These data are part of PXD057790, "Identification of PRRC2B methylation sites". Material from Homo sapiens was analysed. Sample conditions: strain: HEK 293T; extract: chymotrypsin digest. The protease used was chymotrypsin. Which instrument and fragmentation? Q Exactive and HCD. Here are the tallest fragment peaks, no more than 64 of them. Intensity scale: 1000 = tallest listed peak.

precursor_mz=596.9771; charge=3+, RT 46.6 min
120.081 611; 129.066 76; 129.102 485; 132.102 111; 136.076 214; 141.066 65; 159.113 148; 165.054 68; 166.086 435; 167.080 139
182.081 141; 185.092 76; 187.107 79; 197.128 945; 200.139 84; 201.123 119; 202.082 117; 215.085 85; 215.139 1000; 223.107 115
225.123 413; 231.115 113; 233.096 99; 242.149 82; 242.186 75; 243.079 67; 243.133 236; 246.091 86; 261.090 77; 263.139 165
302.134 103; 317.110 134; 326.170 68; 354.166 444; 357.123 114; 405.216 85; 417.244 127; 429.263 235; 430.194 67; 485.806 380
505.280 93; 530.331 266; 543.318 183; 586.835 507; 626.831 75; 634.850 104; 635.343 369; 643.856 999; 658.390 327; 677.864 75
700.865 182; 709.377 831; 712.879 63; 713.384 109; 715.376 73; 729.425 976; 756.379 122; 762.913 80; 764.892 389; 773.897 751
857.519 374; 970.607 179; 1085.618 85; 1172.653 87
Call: ELEMNSDLKAQLREL
Probability correct: 0.99
Mods: none; Calculated mass: 1787.9087 Da; Precursor mass error: +0.4 ppm; Backbone bonds with an ion: 13 of 14; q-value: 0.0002; Species: Homo sapiens
Fragment ions:
120.081 611 [?]; 129.066 76 [?]; 129.102 485 [?]; 132.102 111 [y1]; 136.076 214 [?]; 141.066 65 [?]; 159.113 148 [?]; 165.054 68 [?]; 166.086 435 [?]; 167.080 139 [?]
182.081 141 [?]; 185.092 76 [?]; 187.107 79 [?]; 197.128 945 [?]; 200.139 84 [internal-KA]; 201.123 119 [?]; 202.082 117 [internal-NS]; 215.085 85 [?]; 215.139 1000 [a2]; 223.107 115 [?]
225.123 413 [b2-18]; 231.115 113 [?]; 233.096 99 [internal-EM-28]; 242.149 82 [internal-QL]; 242.186 75 [internal-LK]; 243.079 67 [internal-EM-18]; 243.133 236 [b2]; 246.091 86 [internal-MN]; 261.090 77 [internal-EM]; 263.139 165 [?]
302.134 103 [?]; 317.110 134 [internal-NSD]; 326.170 68 [?]; 354.166 444 [b3-18]; 357.123 114 [?]; 405.216 85 [?]; 417.244 127 [y3]; 429.263 235 [y7^2]; 430.194 67 [internal-NSDL]; 485.806 380 [y8^2]
505.280 93 [?]; 530.331 266 [y4]; 543.318 183 [y9^2]; 586.835 507 [y10^2]; 626.831 75 [?]; 634.850 104 [y11-18^2]; 635.343 369 [y11-17^2]; 643.856 999 [y11^2]; 658.390 327 [y5]; 677.864 75 [?]
700.865 182 [y12-17^2]; 709.377 831 [y12^2]; 712.879 63 [?]; 713.384 109 [?]; 715.376 73 [?]; 729.425 976 [y6]; 756.379 122 [b13-17^2]; 762.913 80 [?]; 764.892 389 [b13^2]; 773.897 751 [y13^2]
857.519 374 [y7]; 970.607 179 [y8]; 1085.618 85 [?]; 1172.653 87 [y10]